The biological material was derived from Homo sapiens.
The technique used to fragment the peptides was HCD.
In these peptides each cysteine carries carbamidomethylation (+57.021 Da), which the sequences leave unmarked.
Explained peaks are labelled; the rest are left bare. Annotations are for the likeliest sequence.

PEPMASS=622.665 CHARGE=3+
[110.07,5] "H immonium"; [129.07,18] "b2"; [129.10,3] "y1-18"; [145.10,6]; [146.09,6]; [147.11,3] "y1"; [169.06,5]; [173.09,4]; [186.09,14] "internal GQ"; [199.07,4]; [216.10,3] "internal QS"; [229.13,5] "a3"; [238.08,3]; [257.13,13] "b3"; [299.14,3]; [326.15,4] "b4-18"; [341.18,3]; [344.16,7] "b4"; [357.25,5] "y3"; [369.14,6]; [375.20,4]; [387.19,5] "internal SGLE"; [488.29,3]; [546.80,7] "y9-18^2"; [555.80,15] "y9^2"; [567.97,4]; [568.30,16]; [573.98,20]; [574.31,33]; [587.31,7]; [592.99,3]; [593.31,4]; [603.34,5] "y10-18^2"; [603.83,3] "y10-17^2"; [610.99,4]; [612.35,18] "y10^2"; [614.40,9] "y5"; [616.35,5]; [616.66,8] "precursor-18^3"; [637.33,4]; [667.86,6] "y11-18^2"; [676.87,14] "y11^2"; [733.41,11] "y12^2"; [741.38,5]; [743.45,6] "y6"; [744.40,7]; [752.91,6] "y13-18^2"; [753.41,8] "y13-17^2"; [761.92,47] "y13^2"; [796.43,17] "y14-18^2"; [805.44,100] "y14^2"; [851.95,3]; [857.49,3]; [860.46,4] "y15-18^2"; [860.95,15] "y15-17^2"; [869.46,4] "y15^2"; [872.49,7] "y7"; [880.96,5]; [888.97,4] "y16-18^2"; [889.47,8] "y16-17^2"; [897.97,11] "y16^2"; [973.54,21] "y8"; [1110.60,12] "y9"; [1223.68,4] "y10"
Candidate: AGQSGLELHTEETRPLK
P(correct): 0.99
Alternative assignments: none found
PTMs: none
Elemental formula: C79H132N24O28
Monoisotopic mass: 1864.9643 Da
Share of listed intensity explained: 73%
Species: Homo sapiens
Precursor neutral mass: 1864.973 Da